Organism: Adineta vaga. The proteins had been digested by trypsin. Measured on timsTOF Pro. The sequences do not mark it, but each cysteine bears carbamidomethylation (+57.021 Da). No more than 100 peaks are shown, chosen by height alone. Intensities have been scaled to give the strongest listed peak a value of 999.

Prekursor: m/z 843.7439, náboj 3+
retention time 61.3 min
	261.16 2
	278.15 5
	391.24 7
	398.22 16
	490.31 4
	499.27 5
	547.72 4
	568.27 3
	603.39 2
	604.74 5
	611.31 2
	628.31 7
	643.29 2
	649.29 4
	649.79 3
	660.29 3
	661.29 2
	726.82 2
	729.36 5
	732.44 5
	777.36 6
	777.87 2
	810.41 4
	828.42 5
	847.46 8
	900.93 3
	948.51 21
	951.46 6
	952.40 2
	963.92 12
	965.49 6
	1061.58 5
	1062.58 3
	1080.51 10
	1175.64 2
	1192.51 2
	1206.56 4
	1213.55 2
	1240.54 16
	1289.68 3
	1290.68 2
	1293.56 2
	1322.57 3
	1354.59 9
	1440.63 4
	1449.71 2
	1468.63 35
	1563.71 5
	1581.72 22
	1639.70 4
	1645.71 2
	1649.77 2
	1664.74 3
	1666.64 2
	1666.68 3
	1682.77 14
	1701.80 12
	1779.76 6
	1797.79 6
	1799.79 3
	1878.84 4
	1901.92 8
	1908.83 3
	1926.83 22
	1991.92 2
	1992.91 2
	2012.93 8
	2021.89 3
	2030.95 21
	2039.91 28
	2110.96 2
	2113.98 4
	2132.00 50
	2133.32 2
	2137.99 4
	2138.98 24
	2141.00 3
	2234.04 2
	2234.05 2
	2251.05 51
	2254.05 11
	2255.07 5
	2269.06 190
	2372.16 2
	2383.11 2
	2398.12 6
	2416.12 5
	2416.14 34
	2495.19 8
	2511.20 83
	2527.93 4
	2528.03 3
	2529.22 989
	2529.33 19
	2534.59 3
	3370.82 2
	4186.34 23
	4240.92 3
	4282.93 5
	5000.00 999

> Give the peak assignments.
2529.22 = prec, 2269.06 = y20, 2251.05 = y20-H2O, 2132.00 = y19, 1468.63 = b13, 2416.14 = y21, 2039.91 = b18, 2138.98 = b19, 1581.72 = b14, 1926.83 = b17, 948.51 = y8, 2030.95 = y18, 1240.54 = b10, 398.22 = b3, 1682.77 = b15, 1701.80 = y15, 963.92 = b17++, 1080.51 = b9, 1354.59 = b12, 2012.93 = y18-H2O, 847.46 = y7, 1901.92 = y17, 391.24 = y3, 628.31 = b5, 1779.76 = b16-H2O, 2398.12 = y21-H2O, 1797.79 = b16, 951.46 = y17++, 965.49 = b8, 499.27 = b4, 729.36 = b6, 278.15 = y2, 828.42 = b7, 732.44 = y6, 1563.71 = b14-H2O, 1061.58 = y9, 649.29 = b11++, 810.41 = b7-H2O, 1440.63 = a13, 2113.98 = y19-H2O, 490.31 = y4, 649.79 = b11++ isotope, 1289.68 = y12, 900.93 = y16++, 1664.74 = b15-H2O, 1062.58 = y9 isotope, 2021.89 = b18-H2O, 1908.83 = b17-H2O, 1290.68 = y12 isotope, 1449.71 = y13, 603.39 = y5, 2234.05 = b20-H2O, 2383.11 = b21, 1175.64 = y10, 261.16 = b2

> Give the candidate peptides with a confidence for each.
IFHTETVHDCGGNITDELVIMK [99%]

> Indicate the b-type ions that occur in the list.
b2, b3, b4, b5, b6, b7, b8, b9, b10, b11, b12, b13, b14, b15, b16, b17, b18, b19 and b21.